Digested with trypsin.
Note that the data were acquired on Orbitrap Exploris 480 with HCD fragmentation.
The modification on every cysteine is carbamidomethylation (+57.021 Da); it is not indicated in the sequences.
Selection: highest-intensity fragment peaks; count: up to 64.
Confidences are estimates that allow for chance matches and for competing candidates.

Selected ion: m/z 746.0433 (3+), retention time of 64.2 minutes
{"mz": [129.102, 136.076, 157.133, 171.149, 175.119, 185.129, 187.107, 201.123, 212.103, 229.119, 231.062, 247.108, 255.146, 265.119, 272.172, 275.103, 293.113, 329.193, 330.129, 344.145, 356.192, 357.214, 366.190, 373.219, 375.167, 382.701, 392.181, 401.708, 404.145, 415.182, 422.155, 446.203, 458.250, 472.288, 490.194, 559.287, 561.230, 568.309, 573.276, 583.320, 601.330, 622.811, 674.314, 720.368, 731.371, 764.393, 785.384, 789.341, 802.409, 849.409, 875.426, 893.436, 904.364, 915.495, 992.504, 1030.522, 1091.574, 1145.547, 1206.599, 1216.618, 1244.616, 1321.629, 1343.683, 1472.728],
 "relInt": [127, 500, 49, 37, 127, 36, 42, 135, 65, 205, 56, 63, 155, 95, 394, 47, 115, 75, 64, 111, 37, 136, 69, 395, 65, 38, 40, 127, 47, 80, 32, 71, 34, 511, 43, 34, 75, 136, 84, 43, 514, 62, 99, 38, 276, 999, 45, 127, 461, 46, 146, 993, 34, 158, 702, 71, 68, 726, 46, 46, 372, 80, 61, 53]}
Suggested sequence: KIDPNYAIDDVVEYEVTPR (prob. 99%)
Molecular formula: C100H154N24O34; Monoisotopic mass: 2235.1059 Da; Error: +1.0 ppm; Matched intensity: 94%; Bond coverage: 15 of 18; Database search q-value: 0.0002; Neutral mass: 2235.108 Da
What each peak is: 136.076 Imm-Y, 157.133 int(AI-CO), 175.119 y1, 185.129 int(AI), 201.123 int(VT), 212.103 int(PN), 229.119 int(ID), 231.062 int(DD), 255.146 y2-NH3, 265.119 int(EY-CO), 272.172 y2, 275.103 int(EY-H2O), 293.113 int(EY), 330.129 int(DDV), 344.145 int(IDD), 356.192 y3-NH3, 357.214 b3, 366.190 b6²⁺, 373.219 y3, 375.167 int(PNY), 382.701 y6²⁺, 392.181 int(VEY), 401.708 b7²⁺, 404.145 int(EYE-H2O), 415.182 int(AIDD), 422.155 int(EYE), 446.203 int(PNYA), 458.250 b8²⁺, 472.288 y4, 490.194 int(DPNY), 559.287 int(PNYAI), 568.309 b5, 573.276 b10²⁺, 583.320 y5-H2O, 601.330 y5, 622.811 b11²⁺, 674.314 int(PNYAID), 731.371 b6, 764.393 y6, 785.384 b7-NH3, 802.409 b7, 875.426 y7-H2O, 893.436 y7, 915.495 b8, 992.504 y8, 1030.522 b9, 1091.574 y9, 1145.547 b10, 1206.599 y10, 1216.618 a11, 1244.616 b11, 1321.629 y11, 1343.683 b12, 1472.728 b13